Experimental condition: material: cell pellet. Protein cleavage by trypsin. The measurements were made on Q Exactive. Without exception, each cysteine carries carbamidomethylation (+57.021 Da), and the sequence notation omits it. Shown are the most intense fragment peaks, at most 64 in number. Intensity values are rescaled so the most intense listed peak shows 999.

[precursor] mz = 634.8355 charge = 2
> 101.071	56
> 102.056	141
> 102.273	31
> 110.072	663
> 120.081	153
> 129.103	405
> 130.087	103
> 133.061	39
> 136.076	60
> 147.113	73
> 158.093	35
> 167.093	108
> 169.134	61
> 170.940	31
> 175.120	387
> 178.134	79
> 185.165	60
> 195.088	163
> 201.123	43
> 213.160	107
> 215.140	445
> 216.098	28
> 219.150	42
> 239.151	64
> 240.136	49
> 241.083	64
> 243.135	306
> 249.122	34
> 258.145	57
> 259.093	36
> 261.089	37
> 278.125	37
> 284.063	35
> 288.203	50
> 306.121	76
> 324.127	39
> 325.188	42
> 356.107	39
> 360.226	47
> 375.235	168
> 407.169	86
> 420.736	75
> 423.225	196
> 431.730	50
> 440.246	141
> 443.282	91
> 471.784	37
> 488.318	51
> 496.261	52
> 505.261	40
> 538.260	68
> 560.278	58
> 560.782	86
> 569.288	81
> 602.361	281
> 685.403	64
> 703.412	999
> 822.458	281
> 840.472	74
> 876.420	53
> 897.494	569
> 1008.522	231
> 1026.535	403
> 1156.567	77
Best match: IEEGHTNLSIR (firm)
Theoretical neutral mass: 1267.6521 Da
Precursor error: +3.5 ppm
Intensity explained: 69%
Bonds covered: 9 of 10
Source protein: PilZ domain-containing protein (FUT82_13145, A0A0B7GVR4)
Precursor neutral mass: 1267.656 Da
Order not shown by the fragments: I1-E2
Peak labels:
> 101.071	56 unassigned
> 102.056	141 E immonium
> 102.273	31 unassigned
> 110.072	663 H immonium
> 120.081	153 unassigned
> 129.103	405 unassigned
> 130.087	103 unassigned
> 133.061	39 unassigned
> 136.076	60 unassigned
> 147.113	73 unassigned
> 158.093	35 y1-NH3
> 167.093	108 internal-GH-CO
> 169.134	61 unassigned
> 170.940	31 unassigned
> 175.120	387 y1
> 178.134	79 unassigned
> 185.165	60 unassigned
> 195.088	163 internal-GH
> 201.123	43 internal-LS
> 213.160	107 unassigned
> 215.140	445 a2
> 216.098	28 internal-TN
> 219.150	42 unassigned
> 239.151	64 unassigned
> 240.136	49 unassigned
> 241.083	64 internal-EE-H2O
> 243.135	306 b2
> 249.122	34 unassigned
> 258.145	57 unassigned
> 259.093	36 internal-EE
> 261.089	37 unassigned
> 278.125	37 unassigned
> 284.063	35 unassigned
> 288.203	50 y2
> 306.121	76 unassigned
> 324.127	39 unassigned
> 325.188	42 unassigned
> 356.107	39 unassigned
> 360.226	47 unassigned
> 375.235	168 y3
> 407.169	86 unassigned
> 420.736	75 y7++
> 423.225	196 unassigned
> 431.730	50 unassigned
> 440.246	141 y8-H2O++
> 443.282	91 unassigned
> 471.784	37 unassigned
> 488.318	51 y4
> 496.261	52 unassigned
> 505.261	40 y9-NH3++
> 538.260	68 unassigned
> 560.278	58 unassigned
> 560.782	86 unassigned
> 569.288	81 y10-H2O++
> 602.361	281 y5
> 685.403	64 y6-H2O
> 703.412	999 y6
> 822.458	281 y7-H2O
> 840.472	74 y7
> 876.420	53 b8-H2O
> 897.494	569 y8
> 1008.522	231 y9-H2O
> 1026.535	403 y9
> 1156.567	77 unassigned